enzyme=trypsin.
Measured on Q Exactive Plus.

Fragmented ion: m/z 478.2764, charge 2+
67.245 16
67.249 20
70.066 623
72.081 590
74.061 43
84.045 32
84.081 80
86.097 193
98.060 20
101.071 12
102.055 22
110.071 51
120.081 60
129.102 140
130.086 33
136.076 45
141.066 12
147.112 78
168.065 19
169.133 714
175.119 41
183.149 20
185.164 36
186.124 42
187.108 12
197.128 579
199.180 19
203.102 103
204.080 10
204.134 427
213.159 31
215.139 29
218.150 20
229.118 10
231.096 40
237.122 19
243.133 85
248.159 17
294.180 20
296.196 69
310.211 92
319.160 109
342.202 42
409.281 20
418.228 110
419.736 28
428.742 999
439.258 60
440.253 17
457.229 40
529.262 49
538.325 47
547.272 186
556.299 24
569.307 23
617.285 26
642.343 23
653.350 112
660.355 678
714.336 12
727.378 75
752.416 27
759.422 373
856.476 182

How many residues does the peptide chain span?
Residues: 9.

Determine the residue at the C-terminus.
K = lysine.

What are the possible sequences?
VPVLEVDGK 99%

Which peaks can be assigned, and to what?
70.07 -> imm. P; 72.08 -> imm. V; 84.05 -> imm. E-H2O; 84.08 -> imm. K-NH3; 86.10 -> imm. L/I; 102.06 -> imm. E; 129.10 -> y1-H2O; 130.09 -> y1-NH3; 147.11 -> y1; 169.13 -> a2; 185.16 -> int(VL-CO); 186.12 -> y2-H2O; 187.11 -> y2-NH3; 197.13 -> b2; 204.13 -> y2; 213.16 -> int(VL); 215.14 -> int(LE-CO); 229.12 -> int(EV); 243.13 -> int(LE); 296.20 -> b3; 310.21 -> int(PVL); 319.16 -> y3; 342.20 -> int(VLE); 409.28 -> b4; 418.23 -> y4; 419.74 -> y8-H2O++; 428.74 -> y8++; 439.26 -> int(PVLE); 457.23 -> int(LEVD); 529.26 -> y5-H2O; 538.33 -> b5; 547.27 -> y5; 642.34 -> y6-H2O; 653.35 -> int(PVLEVD); 660.36 -> y6; 752.42 -> b7; 759.42 -> y7; 856.48 -> y8

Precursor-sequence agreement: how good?
Error -0.4 ppm vs. calculated m/z 478.2766.

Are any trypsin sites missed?
No site was missed.

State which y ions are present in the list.
y1, y2, y3, y4, y5, y6, y7 and y8.

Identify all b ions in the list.
b2, b3, b4, b5 and b7.